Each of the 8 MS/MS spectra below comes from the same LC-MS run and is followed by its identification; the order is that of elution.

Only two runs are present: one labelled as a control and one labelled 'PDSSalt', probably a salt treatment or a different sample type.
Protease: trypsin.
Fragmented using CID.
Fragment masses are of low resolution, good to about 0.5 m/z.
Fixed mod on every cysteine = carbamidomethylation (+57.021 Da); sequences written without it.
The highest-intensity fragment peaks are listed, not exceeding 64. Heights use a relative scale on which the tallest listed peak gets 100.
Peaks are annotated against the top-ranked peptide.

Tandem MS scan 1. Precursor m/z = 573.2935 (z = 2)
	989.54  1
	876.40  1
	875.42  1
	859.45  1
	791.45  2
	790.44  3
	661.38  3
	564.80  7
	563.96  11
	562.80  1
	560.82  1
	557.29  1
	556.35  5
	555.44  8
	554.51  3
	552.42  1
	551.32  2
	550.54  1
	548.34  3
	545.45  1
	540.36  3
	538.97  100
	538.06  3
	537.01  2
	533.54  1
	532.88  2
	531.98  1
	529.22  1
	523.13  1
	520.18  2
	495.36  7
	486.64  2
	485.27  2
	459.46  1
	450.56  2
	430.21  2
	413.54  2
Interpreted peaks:
548.34: y5
661.38: y6
790.44: y7
495.36: y9^2
563.96: precursor-H2O^2
791.45: y7 isotope
Match: GVAQEINSEAK
Estimated probability: 0.98
Competing matches: none
Neutral mass: 1144.572 Da | Order not shown by the fragments: G1-V2, A3-Q4, N7-K11

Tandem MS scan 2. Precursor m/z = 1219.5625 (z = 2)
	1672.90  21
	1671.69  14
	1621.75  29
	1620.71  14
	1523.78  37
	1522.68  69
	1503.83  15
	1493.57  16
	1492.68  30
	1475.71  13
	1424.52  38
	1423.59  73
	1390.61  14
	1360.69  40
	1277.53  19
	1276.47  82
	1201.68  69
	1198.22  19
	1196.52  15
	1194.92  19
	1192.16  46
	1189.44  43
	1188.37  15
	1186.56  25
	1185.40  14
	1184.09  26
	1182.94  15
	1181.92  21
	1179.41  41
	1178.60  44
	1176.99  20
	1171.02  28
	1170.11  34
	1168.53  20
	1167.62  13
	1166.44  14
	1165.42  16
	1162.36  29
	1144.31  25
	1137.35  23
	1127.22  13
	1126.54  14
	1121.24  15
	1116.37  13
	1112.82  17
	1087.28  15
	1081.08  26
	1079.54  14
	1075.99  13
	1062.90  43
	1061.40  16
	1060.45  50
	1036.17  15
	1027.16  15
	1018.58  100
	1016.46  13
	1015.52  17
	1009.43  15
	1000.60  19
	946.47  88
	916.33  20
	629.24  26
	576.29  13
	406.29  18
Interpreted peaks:
406.29: y4
576.29: y6
946.47: y10
1060.45: y11
1189.44: y12
1276.47: y13
1423.59: y14
1522.68: y15
1621.75: y16
1018.58: y20^2
1075.99: y21^2
916.33: b9
1015.52: b10
1492.68: b14
1475.71: b14-NH3
1016.46: b10 isotope
1061.40: y11 isotope
1277.53: y13 isotope
1424.52: y14 isotope
1493.57: b14 isotope
1523.78: y15 isotope
Match: STVDPSTEVVFSENPDSAAVDSGK
Estimated probability: 0.90
Competing matches: none
Neutral mass: 2437.110 Da | Order not shown by the fragments: S1-V3, P5-E8, P15-A18, A19-V20, D21-K24

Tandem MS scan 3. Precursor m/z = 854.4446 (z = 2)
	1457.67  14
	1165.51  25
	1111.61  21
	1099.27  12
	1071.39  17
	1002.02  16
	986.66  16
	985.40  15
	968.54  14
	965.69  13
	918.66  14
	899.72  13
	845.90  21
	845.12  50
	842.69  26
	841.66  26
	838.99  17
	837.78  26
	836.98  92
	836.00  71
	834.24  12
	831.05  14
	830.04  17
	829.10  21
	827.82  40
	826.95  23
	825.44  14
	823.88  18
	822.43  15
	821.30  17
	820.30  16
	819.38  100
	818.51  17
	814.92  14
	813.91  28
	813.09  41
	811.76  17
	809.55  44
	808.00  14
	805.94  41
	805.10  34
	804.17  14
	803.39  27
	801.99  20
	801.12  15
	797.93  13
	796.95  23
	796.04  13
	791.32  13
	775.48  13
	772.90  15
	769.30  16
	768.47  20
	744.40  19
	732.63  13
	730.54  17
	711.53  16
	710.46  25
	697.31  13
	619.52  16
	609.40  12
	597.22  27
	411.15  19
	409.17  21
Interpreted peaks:
409.17: y3
597.22: y5
710.46: y6
809.55: y7
1165.51: y10
775.48: y14^2
1111.61: b11
791.32: y7-H2O
768.47: b8-H2O
845.12: precursor-H2O^2
Match: SADLGVENIVIGMPHR
Estimated probability: 0.90
Competing matches: none
Neutral mass: 1706.875 Da | Order not shown by the fragments: S1-A2, D3-V6, E7-I9, G12-M13, P14-R16

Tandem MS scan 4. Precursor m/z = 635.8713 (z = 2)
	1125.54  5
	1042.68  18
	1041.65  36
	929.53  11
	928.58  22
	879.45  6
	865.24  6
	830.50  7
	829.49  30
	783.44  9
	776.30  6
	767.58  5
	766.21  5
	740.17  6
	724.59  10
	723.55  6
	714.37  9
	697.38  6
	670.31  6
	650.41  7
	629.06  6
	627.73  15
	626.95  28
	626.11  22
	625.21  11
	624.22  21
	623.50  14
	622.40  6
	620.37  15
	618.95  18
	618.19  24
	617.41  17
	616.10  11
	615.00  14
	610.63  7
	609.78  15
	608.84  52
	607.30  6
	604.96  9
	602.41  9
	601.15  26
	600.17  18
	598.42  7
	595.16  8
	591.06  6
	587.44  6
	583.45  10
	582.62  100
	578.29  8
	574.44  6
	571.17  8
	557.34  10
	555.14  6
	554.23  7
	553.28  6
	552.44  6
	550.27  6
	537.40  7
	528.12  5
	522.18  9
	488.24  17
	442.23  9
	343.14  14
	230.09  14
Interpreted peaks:
488.24: y4
714.37: y6
829.49: y7
928.58: y8
1041.65: y9
230.09: b2
343.14: b3
442.23: b4
557.34: b5
670.31: b6
783.44: b7
697.38: y6-NH3
879.45: b8-H2O
626.95: precursor-H2O^2
830.50: y7 isotope
929.53: y8 isotope
1042.68: y9 isotope
Match: TQLVDILNNLK
Estimated probability: 0.99
Competing matches: none
Neutral mass: 1269.728 Da | Order not shown by the fragments: T1-Q2, N8-K11

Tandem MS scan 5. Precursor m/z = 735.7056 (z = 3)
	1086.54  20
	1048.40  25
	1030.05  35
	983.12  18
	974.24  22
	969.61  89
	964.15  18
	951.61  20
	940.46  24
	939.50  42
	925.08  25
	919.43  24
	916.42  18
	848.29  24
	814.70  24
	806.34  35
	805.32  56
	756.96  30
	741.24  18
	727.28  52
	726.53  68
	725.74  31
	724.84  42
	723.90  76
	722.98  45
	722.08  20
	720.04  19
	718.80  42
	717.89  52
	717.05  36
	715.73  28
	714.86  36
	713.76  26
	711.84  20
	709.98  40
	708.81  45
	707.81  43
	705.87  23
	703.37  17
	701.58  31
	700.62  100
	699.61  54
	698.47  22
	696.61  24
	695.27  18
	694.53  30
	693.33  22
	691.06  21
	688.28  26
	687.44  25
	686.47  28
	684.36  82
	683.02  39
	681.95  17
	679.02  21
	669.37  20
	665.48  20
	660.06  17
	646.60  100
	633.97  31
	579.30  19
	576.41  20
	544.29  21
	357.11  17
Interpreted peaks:
805.32: y7
919.43: y8
1048.40: y9
633.97: y11^2
925.08: y17^2
357.11: b4
741.24: b8
939.50: b10
1086.54: b11
579.30: b12^2
1030.05: b20^2
806.34: y7 isotope
940.46: b10 isotope
Match: AAVDPSTVVVFAENPDAEFVK
Estimated probability: 0.90
Competing matches: none
Neutral mass: 2204.095 Da | Order not shown by the fragments: A1-D4, P5-V8, P15-V20

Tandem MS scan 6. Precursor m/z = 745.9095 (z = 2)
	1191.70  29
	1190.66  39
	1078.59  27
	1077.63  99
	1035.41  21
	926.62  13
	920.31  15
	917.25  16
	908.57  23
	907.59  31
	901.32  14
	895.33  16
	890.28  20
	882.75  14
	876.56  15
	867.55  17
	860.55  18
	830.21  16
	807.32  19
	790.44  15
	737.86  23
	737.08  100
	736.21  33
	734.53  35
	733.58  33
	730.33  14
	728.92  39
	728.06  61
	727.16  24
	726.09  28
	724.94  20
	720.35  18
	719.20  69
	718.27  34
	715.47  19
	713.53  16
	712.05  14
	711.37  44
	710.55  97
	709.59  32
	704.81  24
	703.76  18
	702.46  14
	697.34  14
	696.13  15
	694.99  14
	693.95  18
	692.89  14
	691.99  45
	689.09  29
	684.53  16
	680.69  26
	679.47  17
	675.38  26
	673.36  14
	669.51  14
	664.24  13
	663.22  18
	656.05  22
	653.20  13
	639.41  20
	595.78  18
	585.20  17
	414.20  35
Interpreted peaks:
907.59: y8
1077.63: y10
1190.66: y11
689.09: y12^2
414.20: b3
675.38: y6-NH3
737.08: precursor-H2O^2
908.57: y8 isotope
1078.59: y10 isotope
1191.70: y11 isotope
Match: NWIGLNTGSFLLR
Estimated probability: 0.90
Competing matches: none
Neutral mass: 1489.804 Da | Order not shown by the fragments: G4-L5, N6-R13

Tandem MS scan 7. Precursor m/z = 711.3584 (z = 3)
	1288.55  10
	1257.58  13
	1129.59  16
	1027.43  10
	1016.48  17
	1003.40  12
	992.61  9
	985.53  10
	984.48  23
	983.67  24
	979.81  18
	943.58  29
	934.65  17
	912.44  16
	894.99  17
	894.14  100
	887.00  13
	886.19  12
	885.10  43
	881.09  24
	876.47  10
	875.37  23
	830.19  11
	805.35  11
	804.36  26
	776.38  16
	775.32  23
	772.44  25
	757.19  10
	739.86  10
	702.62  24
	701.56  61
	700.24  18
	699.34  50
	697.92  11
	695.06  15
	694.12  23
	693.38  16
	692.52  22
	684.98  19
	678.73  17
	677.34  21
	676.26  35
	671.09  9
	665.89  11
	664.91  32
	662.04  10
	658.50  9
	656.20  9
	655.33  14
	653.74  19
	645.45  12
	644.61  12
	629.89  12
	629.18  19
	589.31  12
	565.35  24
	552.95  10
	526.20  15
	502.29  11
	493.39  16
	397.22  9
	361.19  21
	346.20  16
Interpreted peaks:
361.19: y2
589.31: y4
676.26: y5
804.36: y6
875.37: y7
1003.40: y8
502.29: y8^2
894.14: y15^2
943.58: y16^2
346.20: b3
1016.48: b9
1129.59: b10
565.35: b10^2
1257.58: b11
629.18: b11^2
664.91: b12^2
772.44: b14^2
830.19: b15^2
885.10: y15-H2O^2
526.20: b5-H2O
805.35: y6 isotope
876.47: y7 isotope
Match: VFVPTDDELLQAQSDLWR
Estimated probability: 0.99
Competing matches: none
Neutral mass: 2131.053 Da | Order not shown by the fragments: V1-F2, P4-L9, W17-R18

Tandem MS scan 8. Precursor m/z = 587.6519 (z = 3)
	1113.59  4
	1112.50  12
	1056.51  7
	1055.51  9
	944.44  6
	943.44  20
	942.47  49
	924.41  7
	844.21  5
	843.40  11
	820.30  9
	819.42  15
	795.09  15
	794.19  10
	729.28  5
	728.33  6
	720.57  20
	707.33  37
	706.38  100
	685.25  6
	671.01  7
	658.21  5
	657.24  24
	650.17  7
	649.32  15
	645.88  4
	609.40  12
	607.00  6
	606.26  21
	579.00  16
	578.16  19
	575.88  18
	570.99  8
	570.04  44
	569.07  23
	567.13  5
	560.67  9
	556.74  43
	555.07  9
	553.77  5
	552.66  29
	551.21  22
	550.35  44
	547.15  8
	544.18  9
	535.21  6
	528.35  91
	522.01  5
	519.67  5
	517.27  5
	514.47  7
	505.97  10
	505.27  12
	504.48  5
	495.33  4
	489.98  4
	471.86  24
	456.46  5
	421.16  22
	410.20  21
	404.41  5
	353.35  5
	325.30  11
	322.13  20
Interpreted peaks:
322.13: y2
421.16: y3
550.35: y4
649.32: y5
325.30: y5^2
706.38: y6
819.42: y7
410.20: y7^2
517.27: y9^2
552.66: y10^2
609.40: y11^2
795.09: y14^2
544.18: b5
657.24: b6
728.33: b7
843.40: b8
942.47: b9
471.86: b9^2
1055.51: b10
528.35: b10^2
1112.50: b11
556.74: b11^2
606.26: b12^2
671.01: b13^2
720.57: b14^2
924.41: b9-H2O
650.17: y5 isotope
658.21: b6 isotope
707.33: y6 isotope
820.30: y7 isotope
844.21: b8 isotope
943.44: b9 isotope
1056.51: b10 isotope
1113.59: b11 isotope
Match: ATEELIADVLGVEVFR
Estimated probability: 0.99
Competing matches: none
Neutral mass: 1759.934 Da | Order not shown by the fragments: A1-T2, E3-L5, F15-R16